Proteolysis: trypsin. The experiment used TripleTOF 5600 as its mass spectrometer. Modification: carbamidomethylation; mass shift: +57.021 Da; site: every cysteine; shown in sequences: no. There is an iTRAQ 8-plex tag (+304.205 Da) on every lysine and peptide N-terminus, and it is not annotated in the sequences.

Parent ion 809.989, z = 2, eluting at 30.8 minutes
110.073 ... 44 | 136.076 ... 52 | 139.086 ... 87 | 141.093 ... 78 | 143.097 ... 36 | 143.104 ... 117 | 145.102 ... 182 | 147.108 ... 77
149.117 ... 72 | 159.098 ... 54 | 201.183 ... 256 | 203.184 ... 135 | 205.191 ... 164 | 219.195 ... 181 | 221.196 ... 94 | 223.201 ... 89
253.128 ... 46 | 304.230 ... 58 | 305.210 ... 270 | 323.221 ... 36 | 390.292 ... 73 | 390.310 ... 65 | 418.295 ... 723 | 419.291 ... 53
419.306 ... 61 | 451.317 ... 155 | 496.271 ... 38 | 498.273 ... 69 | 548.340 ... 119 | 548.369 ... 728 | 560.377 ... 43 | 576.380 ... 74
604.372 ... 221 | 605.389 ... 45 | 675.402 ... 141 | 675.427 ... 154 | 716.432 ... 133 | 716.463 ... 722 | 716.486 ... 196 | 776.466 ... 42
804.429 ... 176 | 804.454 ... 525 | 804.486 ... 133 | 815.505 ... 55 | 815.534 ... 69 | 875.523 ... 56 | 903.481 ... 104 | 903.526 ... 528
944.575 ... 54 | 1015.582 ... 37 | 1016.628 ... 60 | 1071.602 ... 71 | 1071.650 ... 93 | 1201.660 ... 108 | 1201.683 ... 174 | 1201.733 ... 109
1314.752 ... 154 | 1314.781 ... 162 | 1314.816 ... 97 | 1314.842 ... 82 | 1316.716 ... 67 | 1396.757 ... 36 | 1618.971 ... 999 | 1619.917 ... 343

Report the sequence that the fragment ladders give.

The precursor m/z of 809.989 at charge 2+ translates to a neutral mass of 1617.963 Da.

y series, read from the C-terminus, starting from water plus a proton (19.018):
y1 451.317: +432.299 = K(+304.21)
y2 548.369: +97.052 = P
y4 716.463: +168.094 = maybe A + P; order not shown
y5 815.534: +99.071 = V
y6 944.575: +129.041 = E
y8 1201.683: +257.108 = maybe A + W, or E + Q; order not shown
Mass difference, last y ion to MH+: 417.29 = L/I with the terminal +304.21

b series, N-terminal residue first, counted from a proton (1.007):
b1 418.295: +417.288 = L/I with the terminal +304.21
b2 604.372: +186.077 = W
b3 675.402: +71.030 = A
b4 804.454: +129.052 = E
b5 903.526: +99.072 = V
b7 1071.602: +168.076 = maybe A + P; order not shown
The gap from the last b ion to the whole peptide (MH+, less water) is 529.36, which corresponds to maybe K(+304.21) + P; order not shown

From these steps alone: LWAEV(168.076 Da)PK. L stands for leucine or isoleucine, which have the same mass.

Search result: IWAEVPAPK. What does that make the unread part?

168.076 Da is PA, whose residues add up to 168.090.
Calculated mass 1617.970 Da; observed 1617.963 Da.

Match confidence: 99%
Annotated peaks:
305.21 whole tag
418.30 b1+
451.32 y1+
548.37 y2+
576.38 a2+
604.37 b2+
675.40 b3+
716.46 y4+
804.45 b4+
815.53 y5+
875.52 a5+
903.53 b5+
944.58 y6+
1071.60 b7+
1201.68 y8+
1618.97 parent+